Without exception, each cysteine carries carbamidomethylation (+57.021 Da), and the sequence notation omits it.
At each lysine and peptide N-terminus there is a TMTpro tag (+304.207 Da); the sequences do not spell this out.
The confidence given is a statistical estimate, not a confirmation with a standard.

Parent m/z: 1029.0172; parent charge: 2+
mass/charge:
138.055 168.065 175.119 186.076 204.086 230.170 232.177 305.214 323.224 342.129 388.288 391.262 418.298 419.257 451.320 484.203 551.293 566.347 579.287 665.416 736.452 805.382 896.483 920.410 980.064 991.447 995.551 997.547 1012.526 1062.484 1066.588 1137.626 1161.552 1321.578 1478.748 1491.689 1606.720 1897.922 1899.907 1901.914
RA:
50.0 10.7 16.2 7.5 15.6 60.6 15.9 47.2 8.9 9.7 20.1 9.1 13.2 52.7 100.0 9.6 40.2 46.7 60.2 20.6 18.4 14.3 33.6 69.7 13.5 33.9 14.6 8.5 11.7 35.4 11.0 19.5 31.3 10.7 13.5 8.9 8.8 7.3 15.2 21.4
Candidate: NCPEDAAVCAVDK [near certain]
Elemental formula: C73[13C]14H143N19[15N]4O29S2
Monoisotopic mass: 2056.0215 Da
Mass error: -0.8 ppm
Matched intensity: 71%
Bonds covered: 11 of 12
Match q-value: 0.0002
Taxon: Mus musculus
Annotated peaks: {"451.320": "y1", "920.410": "b5", "579.287": "b2", "419.257": "b1", "305.214": "tag ion", "566.347": "y2", "551.293": "a2", "1062.484": "b7", "991.447": "b6", "896.483": "y5", "1161.552": "b8", "665.416": "y3", "1137.626": "y8", "736.452": "y4", "995.551": "y6", "805.382": "b4", "1478.748": "y11", "1066.588": "y7", "1321.578": "b9", "342.129": "internal PED", "484.203": "internal PEDAA", "391.262": "a1", "1491.689": "b11", "1606.720": "b12"}

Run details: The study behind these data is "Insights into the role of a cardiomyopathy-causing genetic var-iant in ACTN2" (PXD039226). The analysed material came from Mus musculus. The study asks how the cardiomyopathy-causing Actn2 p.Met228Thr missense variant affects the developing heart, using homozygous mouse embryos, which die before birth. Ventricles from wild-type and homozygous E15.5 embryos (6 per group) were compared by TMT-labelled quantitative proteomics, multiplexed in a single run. Sample conditions: strain: C57BL/6J; material: embryonic heart ventricle; time: embryonic day 15.5; multiplexed genotypes: wild type and homozygous Actn2 p.Met228Thr (6 each). Enzymatic digestion was performed using trypsin. Measurements were performed with Q Exactive HF as the instrument.